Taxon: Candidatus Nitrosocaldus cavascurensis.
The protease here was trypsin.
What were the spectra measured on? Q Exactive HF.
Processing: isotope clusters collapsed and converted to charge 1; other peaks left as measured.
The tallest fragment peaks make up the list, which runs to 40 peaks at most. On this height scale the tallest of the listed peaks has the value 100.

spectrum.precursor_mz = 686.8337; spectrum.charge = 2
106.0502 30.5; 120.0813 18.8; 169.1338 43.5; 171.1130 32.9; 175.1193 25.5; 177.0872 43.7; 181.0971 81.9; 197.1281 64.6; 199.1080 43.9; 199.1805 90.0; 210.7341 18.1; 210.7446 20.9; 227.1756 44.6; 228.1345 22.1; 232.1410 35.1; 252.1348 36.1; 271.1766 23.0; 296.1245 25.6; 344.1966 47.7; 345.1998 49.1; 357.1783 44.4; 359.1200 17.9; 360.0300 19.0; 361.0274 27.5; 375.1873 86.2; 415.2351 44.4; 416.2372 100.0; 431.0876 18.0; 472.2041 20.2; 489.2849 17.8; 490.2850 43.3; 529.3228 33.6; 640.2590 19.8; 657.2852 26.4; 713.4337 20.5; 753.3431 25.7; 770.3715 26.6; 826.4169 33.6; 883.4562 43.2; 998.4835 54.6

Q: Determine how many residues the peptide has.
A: 13 amino acid residues.

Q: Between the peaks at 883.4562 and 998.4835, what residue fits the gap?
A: A residue mass of 115.0269, that of aspartate (D), matches the observed gap of 115.0273.

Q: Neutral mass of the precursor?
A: 1371.653 Da, calculated as (m/z − 1.00728) × 2.

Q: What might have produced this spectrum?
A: IIDQDANLDPTAS
Match confidence: 99%

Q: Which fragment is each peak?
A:
199.18: a2
375.19: y4
998.48: b9
227.18: b2
357.18: y4-H2O
177.09: y2
883.46: b8
106.05: y1
770.37: b7
753.34: b7-NH3
472.20: y5-H2O
359.12: DQD internal

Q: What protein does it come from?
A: Putative Surface associated S-layer protein (NCAV_0187, A0A2K5AP30), residues 209 to 221.

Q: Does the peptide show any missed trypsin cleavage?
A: Zero.

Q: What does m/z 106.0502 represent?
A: Identity of m/z 106.0502: y1 - the last residue (S), charge 1+.

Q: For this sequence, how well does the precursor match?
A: The calculated m/z equals 686.8332; accordingly, the error equals +0.8 ppm.